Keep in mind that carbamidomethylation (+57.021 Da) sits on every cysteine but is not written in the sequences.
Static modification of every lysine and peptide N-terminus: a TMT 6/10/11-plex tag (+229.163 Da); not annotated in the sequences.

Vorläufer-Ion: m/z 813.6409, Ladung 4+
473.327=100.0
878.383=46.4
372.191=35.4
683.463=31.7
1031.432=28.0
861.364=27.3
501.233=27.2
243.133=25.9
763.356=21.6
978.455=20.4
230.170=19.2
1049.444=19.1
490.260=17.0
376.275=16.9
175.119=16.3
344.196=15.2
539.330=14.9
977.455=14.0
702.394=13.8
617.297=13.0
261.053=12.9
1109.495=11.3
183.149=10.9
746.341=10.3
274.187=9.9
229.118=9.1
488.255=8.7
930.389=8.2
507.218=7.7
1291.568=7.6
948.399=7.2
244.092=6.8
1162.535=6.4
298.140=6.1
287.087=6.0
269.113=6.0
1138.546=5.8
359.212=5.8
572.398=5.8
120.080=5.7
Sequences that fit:
1. EEEEDSTIEASDQVSDDTVEMPLPK (prob. 0.99)
PTMs: only the fixed ones | Chemical formula: C130[13C]8H221N29[15N]2O56S | Theoretical neutral mass: 3250.5328 Da | Intensity explained: 52% | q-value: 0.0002 | Organism: Homo sapiens
Interpreted peaks:
- 473.327: y2
- 683.463: y4
- 1031.432: b7-H2O
- 861.364: b5
- 243.133: int(IE)
- 230.170: intact tag
- 1049.444: b7
- 376.275: y1
- 617.297: b3
- 746.341: b4
- 229.118: int(VE)
- 488.255: b2
- 930.389: b6-H2O
- 1291.568: b9
- 948.399: b6
- 244.092: int(DQ)
- 1162.535: b8
- 359.212: b1

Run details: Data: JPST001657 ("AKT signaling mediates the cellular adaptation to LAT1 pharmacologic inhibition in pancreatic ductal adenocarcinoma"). Sampled organism(s): Homo sapiens. Sample conditions: strain: MIA PaCa-2; material: cells. Enzyme: trypsin. Acquired on Q Exactive.